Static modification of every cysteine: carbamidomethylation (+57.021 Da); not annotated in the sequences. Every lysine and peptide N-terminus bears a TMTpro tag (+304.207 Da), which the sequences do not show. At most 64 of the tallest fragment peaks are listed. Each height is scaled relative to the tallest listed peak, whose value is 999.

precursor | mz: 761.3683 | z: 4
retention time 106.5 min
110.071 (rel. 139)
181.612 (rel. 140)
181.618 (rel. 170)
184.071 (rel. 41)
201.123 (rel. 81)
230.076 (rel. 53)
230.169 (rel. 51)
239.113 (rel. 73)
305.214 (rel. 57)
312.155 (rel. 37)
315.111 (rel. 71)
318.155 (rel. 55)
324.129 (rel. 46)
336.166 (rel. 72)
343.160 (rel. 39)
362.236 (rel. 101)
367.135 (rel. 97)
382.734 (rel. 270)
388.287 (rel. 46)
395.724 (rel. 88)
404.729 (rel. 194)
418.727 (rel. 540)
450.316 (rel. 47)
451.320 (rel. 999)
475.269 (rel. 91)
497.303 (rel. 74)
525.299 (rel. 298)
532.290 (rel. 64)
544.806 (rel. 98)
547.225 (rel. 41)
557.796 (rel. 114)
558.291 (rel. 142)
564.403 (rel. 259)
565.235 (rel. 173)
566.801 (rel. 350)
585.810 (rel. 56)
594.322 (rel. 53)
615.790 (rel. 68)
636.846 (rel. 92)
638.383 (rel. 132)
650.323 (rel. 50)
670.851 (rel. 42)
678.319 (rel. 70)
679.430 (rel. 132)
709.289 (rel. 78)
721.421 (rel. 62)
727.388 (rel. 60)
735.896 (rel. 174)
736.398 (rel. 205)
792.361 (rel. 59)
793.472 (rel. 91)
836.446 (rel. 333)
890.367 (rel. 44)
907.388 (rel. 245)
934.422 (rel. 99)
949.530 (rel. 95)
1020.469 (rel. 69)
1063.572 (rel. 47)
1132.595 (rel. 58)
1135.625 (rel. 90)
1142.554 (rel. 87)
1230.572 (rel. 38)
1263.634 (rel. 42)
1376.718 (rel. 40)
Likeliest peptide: GYLT[+79.9663]DLNS[+79.9663]MIPTHGGDINDIK
Estimated probability: 99%
Alternatives: -
Modifications: phosphorylation on T4 and phosphorylation on S8; Error: -0.9 ppm; Backbone bonds with an ion: 11 of 20; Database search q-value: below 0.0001; Protein: Pre-mRNA-processing factor 6 (PRPF6, O94906); Residues: 272-292; Taxon: Homo sapiens; Residues whose order the peaks leave open: T4-D5, L6-I10, P11-T12, G14-I17
Peaks accounted for:
- 451.320: y1
- 836.446: b5-98
- 525.299: b2
- 564.403: y2
- 736.398: y11^2+ 13C
- 735.896: y11^2+
- 565.235: int(PTHGGD)
- 110.071: imm H
- 638.383: b3
- 679.430: y3
- 362.236: b1
- 934.422: b5
- 367.135: int(HGGD)
- 949.530: b6-98
- 636.846: y9^2+
- 793.472: y4
- 1135.625: y8
- 497.303: a2
- 239.113: int(TH)
- 336.166: int(PTH)
- 721.421: b4-98
- 727.388: y11-17^2+
- 305.214: tag ion
- 318.155: int(PTH-18)
- 230.076: int(ND)
- 1063.572: b7-98
- 343.160: int(DLN)
- 1230.572: b8-98

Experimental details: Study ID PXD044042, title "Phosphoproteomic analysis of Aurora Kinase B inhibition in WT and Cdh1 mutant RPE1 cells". The material is from Homo sapiens. Recorded for this sample: strain: RPE1; material: cells; tmt mix: wild type and Cdh1 mutant, barasertib and untreated. Proteins were digested with trypsin. For these measurements the instrument was Orbitrap Eclipse and fragmentation was done by HCD.